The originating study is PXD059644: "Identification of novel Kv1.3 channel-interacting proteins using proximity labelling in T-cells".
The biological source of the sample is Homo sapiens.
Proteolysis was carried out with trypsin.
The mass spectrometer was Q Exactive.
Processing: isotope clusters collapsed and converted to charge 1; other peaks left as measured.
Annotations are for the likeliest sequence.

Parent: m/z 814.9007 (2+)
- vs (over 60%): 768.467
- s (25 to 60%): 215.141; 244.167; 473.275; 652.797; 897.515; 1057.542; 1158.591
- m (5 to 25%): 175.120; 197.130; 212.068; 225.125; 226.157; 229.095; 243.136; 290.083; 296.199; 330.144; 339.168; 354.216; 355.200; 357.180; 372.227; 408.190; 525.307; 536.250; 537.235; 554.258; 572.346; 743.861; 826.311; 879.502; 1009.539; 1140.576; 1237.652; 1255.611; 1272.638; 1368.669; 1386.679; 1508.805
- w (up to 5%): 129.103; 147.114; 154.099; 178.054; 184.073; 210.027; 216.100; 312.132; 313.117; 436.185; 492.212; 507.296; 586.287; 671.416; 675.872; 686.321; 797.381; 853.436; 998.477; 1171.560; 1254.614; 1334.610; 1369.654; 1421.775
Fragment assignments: 129.103: y1-H2O, 147.114: y1, 197.130: internal PV, 215.141: a2, 216.100: internal NT, 225.125: b2-H2O, 226.157: y2-H2O, 229.095: internal NN, 243.136: b2, 244.167: y2, 290.083: internal C(+57.02)E, 296.199: internal PVV, 312.132: internal NNT-H2O, 330.144: internal NNT, 339.168: b3-H2O, 354.216: y3-H2O, 355.200: y3-NH3, 357.180: b3, 372.227: y3, 473.275: y4, 525.307: internal PVVTQ, 554.258: b5-H2O, 572.346: y5, 671.416: y6, 768.467: y7, 879.502: y8-H2O, 897.515: y8, 1057.542: y9, 1140.576: y10-H2O, 1158.591: y10, 1254.614: y11-H2O, 1255.611: y11-NH3, 1272.638: y11, 1368.669: y12-H2O, 1369.654: y12-NH3, 1386.679: y12
Peptide: ELNNTC(+57.02)EPVVTQPK [almost certain]
Formula: C68H113N19O25S
Mass error: -0.4 ppm
Intensity explained: 75%
Stretches of unproven order: E1-L2